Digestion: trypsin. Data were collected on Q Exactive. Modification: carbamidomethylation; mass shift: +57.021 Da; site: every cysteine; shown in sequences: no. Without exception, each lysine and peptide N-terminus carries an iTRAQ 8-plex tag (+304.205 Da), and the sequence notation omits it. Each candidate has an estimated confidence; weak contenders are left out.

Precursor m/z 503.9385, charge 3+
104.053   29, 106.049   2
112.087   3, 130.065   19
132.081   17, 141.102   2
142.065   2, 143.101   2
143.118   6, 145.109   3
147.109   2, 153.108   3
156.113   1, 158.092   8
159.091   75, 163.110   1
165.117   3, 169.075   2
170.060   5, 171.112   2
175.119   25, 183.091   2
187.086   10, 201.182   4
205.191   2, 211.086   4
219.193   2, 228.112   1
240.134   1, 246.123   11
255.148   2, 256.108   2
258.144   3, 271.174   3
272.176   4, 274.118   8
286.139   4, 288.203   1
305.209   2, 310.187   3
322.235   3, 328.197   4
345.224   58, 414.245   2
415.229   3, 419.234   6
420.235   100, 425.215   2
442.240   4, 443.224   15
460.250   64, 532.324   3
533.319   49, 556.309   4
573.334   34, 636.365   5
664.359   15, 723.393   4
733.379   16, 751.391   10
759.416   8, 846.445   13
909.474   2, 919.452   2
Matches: {"DLMSWIN(+0.98)GIR": "almost certain"}
PTMs: deamidation on N7
Chemical formula: C60[13C]7H108N17[15N]O19S
Monoisotopic mass: 1508.7964 Da
Matched intensity: 82%
Cleavages seen: 9 of 9
Precursor neutral mass: 1508.794 Da
Order taken from the database: none
Marked peaks: 175.119 [y1], 288.203 [y2], 345.224 [y3], 460.250 [y4], 573.334 [y5], 759.416 [y6], 846.445 [y7], 420.235 [b1], 533.319 [b2], 664.359 [b3], 751.391 [b4], 158.092 [y1-NH3], 271.174 [y2-NH3], 328.197 [y3-NH3], 442.240 [y4-H2O], 443.224 [y4-NH3], 556.309 [y5-NH3], 733.379 [b4-H2O], 919.452 [b5-H2O], 636.365 [a3], 143.118 [internal-GI-CO], 171.112 [internal-GI], 246.123 [internal-SW-CO], 256.108 [internal-SW-H2O], 274.118 [internal-SW], 286.139 [internal-IN(+0.98)G], 104.053 [imm M], 112.087 [imm R-NH3], 159.091 [imm W], 305.209 [intact tag]